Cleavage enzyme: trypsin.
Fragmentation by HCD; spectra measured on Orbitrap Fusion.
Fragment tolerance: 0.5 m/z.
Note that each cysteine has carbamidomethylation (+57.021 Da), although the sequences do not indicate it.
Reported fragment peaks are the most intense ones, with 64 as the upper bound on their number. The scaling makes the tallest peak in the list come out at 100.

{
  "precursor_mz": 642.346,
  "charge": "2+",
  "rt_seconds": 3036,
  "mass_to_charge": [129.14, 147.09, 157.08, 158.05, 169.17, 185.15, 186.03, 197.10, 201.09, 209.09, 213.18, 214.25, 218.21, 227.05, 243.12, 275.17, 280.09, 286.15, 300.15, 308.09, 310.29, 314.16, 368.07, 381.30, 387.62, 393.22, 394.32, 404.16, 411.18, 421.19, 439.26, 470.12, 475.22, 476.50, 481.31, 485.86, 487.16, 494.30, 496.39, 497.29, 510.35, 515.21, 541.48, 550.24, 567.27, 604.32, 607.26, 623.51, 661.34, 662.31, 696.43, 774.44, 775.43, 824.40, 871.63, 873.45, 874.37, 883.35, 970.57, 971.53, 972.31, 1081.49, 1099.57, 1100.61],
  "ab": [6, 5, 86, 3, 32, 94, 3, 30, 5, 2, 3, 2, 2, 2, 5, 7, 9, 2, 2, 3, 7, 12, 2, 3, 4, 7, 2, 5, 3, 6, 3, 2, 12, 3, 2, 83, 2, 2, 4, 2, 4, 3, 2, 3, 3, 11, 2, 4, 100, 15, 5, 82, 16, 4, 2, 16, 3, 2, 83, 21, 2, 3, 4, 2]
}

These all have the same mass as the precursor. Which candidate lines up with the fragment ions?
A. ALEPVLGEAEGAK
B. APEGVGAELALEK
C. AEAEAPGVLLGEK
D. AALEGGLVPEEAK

A. The number of matched b and y ions is 20 for A, 5 for B, 4 for C and 6 for D.

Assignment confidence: secure
Annotation: 147.09 (y1), 218.21 (y2), 275.17 (y3), 404.16 (y4), 475.22 (y5), 604.32 (y6), 661.34 (y7), 774.44 (y8), 873.45 (y9), 970.57 (y10), 485.86 (y10(2+)), 1099.57 (y11), 550.24 (y11(2+)), 185.15 (b2), 314.16 (b3), 411.18 (b4), 510.35 (b5), 623.51 (b6), 129.14 (y1-H2O), 201.09 (y2-NH3), 1081.49 (y11-H2O), 393.22 (b4-H2O), 157.08 (a2), 286.15 (a3), 394.32 (b4-H2O iso1), 662.31 (y7 iso1), 775.43 (y8 iso1), 874.37 (y9 iso1), 971.53 (y10 iso1), 1100.61 (y11 iso1)